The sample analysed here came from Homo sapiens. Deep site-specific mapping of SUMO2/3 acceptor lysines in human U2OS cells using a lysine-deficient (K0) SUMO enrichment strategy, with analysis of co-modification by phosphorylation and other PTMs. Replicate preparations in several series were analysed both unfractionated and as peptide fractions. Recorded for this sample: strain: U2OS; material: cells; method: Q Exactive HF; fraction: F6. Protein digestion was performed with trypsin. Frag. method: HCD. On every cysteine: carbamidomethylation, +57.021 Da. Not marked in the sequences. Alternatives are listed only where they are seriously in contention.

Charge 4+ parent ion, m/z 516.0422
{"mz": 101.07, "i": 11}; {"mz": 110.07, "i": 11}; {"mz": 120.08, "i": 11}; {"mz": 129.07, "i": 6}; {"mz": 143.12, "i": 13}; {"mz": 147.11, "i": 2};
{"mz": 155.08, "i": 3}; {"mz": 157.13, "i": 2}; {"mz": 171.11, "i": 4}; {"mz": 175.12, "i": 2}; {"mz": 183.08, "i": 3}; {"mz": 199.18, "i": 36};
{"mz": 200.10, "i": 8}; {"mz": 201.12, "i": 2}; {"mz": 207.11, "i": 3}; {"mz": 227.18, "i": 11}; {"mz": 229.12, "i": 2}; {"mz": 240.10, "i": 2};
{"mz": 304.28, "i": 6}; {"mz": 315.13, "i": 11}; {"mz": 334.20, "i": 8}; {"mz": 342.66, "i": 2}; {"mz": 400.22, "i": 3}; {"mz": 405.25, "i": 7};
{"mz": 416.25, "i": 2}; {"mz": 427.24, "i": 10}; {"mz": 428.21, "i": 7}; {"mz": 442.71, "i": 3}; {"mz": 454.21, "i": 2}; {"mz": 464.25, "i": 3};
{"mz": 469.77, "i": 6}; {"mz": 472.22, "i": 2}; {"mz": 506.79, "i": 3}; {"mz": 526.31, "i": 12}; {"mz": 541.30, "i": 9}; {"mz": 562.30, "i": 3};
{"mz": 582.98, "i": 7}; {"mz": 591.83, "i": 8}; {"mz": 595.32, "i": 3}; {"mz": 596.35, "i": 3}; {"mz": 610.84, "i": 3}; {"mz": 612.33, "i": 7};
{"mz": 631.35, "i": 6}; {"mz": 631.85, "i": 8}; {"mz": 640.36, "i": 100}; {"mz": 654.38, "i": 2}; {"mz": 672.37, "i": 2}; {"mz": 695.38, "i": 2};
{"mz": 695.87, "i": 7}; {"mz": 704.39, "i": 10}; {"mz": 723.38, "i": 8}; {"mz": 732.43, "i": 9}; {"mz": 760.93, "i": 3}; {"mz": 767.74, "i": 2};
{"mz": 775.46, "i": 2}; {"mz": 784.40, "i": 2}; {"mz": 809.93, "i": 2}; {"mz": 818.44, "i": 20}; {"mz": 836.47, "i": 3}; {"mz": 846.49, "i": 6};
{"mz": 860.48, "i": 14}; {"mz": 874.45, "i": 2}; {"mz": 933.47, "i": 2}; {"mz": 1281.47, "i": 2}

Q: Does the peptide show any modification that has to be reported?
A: None.

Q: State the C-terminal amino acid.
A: It is arginine (R).

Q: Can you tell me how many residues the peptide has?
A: 18 amino acid residues.

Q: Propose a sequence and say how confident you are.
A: LIAQDLQPMLEAPGRRPR
How sure: very high, 99%

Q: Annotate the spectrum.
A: 175.12 [y1] | 405.25 [y7 2+] | 469.77 [y8 2+] | 526.31 [y9 2+] | 591.83 [y10 2+] | 640.36 [y11 2+] | 427.24 [y11 3+] | 704.39 [y12 2+] | 760.93 [y13 2+] | 818.44 [y14 2+] | 612.33 [y16 3+] | 227.18 [b2] | 541.30 [b5] | 654.38 [b6] | 631.35 [y11-H2O 2+] | 631.85 [y11-NH3 2+] | 695.38 [y12-H2O 2+] | 695.87 [y12-NH3 2+] | 809.93 [y14-NH3 2+] | 199.18 [a2] | 155.08 [int(PG)] | 200.10 [int(AQ)] | 201.12 [int(DL-CO)] | 229.12 [int(DL)] | 315.13 [int(AQD)] | 428.21 [int(IAQD)] | 101.07 [imm Q]

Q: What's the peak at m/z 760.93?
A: m/z 760.93: y13 2+, the last 13 residues (LQPMLEAPGRRPR), charge 2+.

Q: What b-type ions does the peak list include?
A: b2, b5 and b6.